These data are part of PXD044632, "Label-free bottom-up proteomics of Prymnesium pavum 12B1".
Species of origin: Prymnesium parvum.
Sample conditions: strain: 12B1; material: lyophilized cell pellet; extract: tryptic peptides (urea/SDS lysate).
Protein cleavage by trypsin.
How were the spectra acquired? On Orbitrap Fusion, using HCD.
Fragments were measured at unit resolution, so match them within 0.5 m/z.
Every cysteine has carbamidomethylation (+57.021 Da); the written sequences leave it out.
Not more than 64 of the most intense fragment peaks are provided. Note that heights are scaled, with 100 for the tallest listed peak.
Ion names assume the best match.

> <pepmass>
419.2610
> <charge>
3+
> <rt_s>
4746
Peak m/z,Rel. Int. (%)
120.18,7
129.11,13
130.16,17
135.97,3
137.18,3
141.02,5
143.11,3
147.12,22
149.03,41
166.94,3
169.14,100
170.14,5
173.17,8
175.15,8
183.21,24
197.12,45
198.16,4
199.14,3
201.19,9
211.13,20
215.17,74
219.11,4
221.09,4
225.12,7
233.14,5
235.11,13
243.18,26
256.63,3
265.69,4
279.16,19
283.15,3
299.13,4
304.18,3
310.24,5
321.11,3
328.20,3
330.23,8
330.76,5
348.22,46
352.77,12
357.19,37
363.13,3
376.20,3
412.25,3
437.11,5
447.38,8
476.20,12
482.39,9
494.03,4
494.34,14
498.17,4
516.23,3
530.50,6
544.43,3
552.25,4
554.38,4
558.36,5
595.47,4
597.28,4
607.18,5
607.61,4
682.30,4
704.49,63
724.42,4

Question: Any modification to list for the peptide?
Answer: No, nothing to report.

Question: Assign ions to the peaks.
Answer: 147.12 is y1, 357.19 is y3, 494.34 is y4, 704.49 is y6, 352.77 is y6²⁺, 243.18 is b2, 129.11 is y1-H2O, 130.16 is y1-NH3, 225.12 is b2-H2O, 215.17 is a2

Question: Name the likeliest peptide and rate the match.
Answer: ELLPVPIHPIK
Conf.: 0.99
Not ruled out: n/a

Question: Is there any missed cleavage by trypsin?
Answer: There are none.